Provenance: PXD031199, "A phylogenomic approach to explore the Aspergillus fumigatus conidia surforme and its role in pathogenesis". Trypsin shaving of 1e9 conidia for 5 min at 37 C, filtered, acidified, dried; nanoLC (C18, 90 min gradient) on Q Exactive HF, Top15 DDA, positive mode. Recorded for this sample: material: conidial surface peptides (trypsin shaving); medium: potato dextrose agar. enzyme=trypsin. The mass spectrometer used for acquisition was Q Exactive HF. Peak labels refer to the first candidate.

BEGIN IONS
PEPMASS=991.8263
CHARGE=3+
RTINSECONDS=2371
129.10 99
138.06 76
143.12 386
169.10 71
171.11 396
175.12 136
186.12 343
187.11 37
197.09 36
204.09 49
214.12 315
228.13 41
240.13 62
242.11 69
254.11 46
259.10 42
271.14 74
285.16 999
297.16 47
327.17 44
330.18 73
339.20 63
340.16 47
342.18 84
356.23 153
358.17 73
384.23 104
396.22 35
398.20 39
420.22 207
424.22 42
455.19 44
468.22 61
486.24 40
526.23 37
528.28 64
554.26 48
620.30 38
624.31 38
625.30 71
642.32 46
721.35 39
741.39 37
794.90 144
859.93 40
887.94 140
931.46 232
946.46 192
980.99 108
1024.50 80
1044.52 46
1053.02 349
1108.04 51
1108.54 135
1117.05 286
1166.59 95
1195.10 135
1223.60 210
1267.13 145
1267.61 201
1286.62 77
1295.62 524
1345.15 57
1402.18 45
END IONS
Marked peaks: 285.16 [b3], 1295.62 [y28++], 171.11 [b2], 143.12 [a2], 1053.02 [y22++], 186.12 [int VN-CO], 214.12 [int VN], 1117.05 [y23++], 931.46 [y19++], 1223.60 [y26++], 420.22 [y4], 946.46 [y10], 356.23 [a4], 1267.13 [y27++], 794.90 [y16++], 887.94 [y18++], 175.12 [y1], 1108.54 [y23-NH3++], 1195.10 [y25++], 980.99 [y20++], 384.23 [b4], 1166.59 [y24++], 342.18 [int GGVQ], 1024.50 [y21++], 1286.62 [y28-H2O++], 271.14 [int NVG], 358.17 [int NVGS], 169.10 [int PA], 625.30 [b8-NH3], 528.28 [b6], 1345.15 [y29++], 1108.04 [y23-H2O++], 642.32 [b8], 1044.52 [y22-NH3++], 1402.18 [y30++], 327.17 [int GPAT], 259.10 [int GSGG], 424.22 [b5-NH3], 228.13 [int VQ], 721.35 [y7], 620.30 [y6], 624.31 [b8-H2O], 741.39 [b9], 187.11 [int SV]
Candidate peptides:
- AVNVGSGGVQGSVSGESNTALRGPATAESSAR, 0.99
Mods: none | Molecular formula: C119H201N41O48 | Precursor mass error: +0.8 ppm | Matched intensity: 85% | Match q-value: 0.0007 | Precursor neutral mass: 2972.457 Da | Order taken from the database: A1-V2, G15-E16, S17-R22, G23-A25, A27-E28, S29-A31